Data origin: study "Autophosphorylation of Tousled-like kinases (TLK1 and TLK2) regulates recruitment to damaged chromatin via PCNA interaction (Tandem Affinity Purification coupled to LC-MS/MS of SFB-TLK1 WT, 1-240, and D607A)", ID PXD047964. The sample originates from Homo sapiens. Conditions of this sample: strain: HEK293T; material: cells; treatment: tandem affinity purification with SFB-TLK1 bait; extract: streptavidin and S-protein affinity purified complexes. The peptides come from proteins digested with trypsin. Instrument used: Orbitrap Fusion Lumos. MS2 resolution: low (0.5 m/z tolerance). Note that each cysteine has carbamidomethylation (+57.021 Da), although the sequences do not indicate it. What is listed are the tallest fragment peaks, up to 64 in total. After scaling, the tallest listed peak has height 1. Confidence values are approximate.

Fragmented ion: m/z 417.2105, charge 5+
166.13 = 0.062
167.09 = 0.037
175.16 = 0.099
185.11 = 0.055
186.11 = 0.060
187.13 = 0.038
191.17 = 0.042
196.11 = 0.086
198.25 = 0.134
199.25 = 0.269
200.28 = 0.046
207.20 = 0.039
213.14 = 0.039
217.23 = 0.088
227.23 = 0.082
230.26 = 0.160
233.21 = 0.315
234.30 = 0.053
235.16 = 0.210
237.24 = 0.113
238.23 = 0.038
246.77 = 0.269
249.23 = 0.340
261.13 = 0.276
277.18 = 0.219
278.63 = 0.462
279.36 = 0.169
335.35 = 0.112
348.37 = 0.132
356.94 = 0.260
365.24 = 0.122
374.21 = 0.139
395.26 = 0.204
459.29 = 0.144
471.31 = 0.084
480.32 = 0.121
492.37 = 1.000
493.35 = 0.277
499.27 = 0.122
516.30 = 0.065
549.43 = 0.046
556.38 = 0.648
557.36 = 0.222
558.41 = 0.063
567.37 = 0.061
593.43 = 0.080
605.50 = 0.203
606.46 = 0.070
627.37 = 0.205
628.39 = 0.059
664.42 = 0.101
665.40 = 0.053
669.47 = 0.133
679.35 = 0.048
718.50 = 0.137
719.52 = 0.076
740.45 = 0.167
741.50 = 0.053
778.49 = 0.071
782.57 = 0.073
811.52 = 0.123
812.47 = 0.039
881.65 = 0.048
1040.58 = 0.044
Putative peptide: FDVHQLANDPYLLPHM(ox)R (confidence 98%)
Error: +0.4 ppm
Intensity explained: 35%
Cleavages seen: 10 of 16
Order not shown by the fragments: F1-H4, N8-D9, P10-Y11, H15-M16
Fragment matches:
mz,ion
175.16,y1
230.26,y3²⁺
235.16,a2
278.63,y4²⁺
335.35,y5²⁺
348.37,y8³⁺
459.29,y3
471.31,a4
499.27,b4
556.38,y4
557.36,y4 iso1
627.37,b5
628.39,b5 iso1
669.47,y5
740.45,b6
741.50,b6 iso1
782.57,y6
811.52,b7
1040.58,b9